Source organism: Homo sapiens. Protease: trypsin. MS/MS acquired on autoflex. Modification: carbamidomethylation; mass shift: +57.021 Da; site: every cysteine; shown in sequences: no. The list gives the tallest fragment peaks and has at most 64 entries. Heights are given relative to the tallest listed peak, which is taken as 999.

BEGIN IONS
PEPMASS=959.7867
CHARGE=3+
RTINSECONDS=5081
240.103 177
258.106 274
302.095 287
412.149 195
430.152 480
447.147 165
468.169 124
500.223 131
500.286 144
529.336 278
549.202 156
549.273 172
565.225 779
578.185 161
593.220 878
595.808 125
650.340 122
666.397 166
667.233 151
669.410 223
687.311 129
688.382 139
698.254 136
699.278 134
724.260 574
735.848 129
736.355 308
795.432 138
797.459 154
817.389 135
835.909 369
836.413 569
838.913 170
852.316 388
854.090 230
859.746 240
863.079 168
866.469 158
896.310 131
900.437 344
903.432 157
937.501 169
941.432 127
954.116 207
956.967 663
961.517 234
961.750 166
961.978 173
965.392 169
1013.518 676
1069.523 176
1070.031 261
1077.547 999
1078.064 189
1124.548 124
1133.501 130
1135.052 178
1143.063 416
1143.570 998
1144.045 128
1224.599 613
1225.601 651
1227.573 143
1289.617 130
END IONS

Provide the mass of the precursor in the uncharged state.
Neutral mass = 3 × (m/z − 1.00728) = 2876.338 Da.

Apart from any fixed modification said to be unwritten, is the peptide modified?
No modifications to list.

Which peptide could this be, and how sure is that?
GDEQYMQLLESILMECAAEHPTIAK
Reliability: 99%
Other possibilities: none in contention

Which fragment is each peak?
1077.547 -> y(19)(2+), 1143.570 -> y(20)(2+) iso1, 593.220 -> b(5), 565.225 -> a(5), 1013.518 -> y(18)(2+), 956.967 -> y(17)(2+), 1224.599 -> y(21)(2+), 724.260 -> b(6), 836.413 -> y(15)(2+) iso1, 430.152 -> b(4), 1143.063 -> y(20)(2+), 852.316 -> b(7), 835.909 -> y(15)(2+), 900.437 -> y(16)(2+), 302.095 -> b(3), 529.336 -> y(5), 258.106 -> internal-EQ, 954.116 -> prec-NH3(3+), 412.149 -> b(4)-H2O, 549.273 -> y(10)(2+), 965.392 -> b(8), 937.501 -> y(9), 666.397 -> y(6), 866.469 -> y(8), 795.432 -> y(7), 735.848 -> y(13)(2+)

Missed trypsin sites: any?
No missed sites.

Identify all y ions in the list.
y5, y6, y7, y8, y9, y10, y13, y15, y16, y17, y18, y19, y20 and y21.